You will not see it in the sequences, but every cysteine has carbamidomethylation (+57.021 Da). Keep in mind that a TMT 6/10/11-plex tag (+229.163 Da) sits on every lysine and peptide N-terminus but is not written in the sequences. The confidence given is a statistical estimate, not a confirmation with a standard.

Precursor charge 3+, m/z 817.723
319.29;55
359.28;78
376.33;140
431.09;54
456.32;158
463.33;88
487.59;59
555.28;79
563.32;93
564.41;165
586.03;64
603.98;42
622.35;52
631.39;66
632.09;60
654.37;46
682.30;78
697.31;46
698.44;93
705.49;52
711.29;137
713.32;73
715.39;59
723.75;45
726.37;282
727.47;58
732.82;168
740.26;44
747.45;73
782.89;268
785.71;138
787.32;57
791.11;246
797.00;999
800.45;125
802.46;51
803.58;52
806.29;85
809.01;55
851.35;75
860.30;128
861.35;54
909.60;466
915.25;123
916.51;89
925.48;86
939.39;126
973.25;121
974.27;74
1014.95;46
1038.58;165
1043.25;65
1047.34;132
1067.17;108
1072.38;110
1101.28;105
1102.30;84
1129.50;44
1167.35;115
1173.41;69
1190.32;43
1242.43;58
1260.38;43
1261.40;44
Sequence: EPPCFLQCFQGGM[Oxidation]VVHSGR (confident, 99%)
Mods: oxidation on M13 | Monoisotopic mass: 2450.1496 Da | Share of listed intensity explained: 20% | Bonds covered: 10 of 18 | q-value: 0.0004 | Protein: Supervillin (SVIL, O95425) | Measured neutral mass: 2450.147 Da | Order not fixed by the main ion series: P2-C4, Q7-C8, G11-M13, V15-H16, S17-R19
Peak identities:
ion	m/z
b2 or y4	456.32
y5	555.28
y6	654.37
y18+++	698.44
b4	713.32
b5	860.30
b5 13C	861.35
y9	915.25
b6	973.25
b6 13C	974.27
y10	1043.25
y18++	1047.34
b16++	1067.17
b7 or b17-H2O++	1101.28
y11	1190.32
b8	1261.40

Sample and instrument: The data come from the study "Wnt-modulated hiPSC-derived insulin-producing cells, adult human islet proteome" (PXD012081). Source species: Homo sapiens. Sample details: run type: fraction series; material: hiPSC-derived pancreatic endocrine cells and adult pancreatic islets (mixed in TMT pool); extract: basic pH reversed-phase peptide fraction. The enzyme used for digestion was trypsin. MS/MS on Orbitrap Fusion, fragmentation by CID. Expect fragment mass errors of up to 0.5 m/z.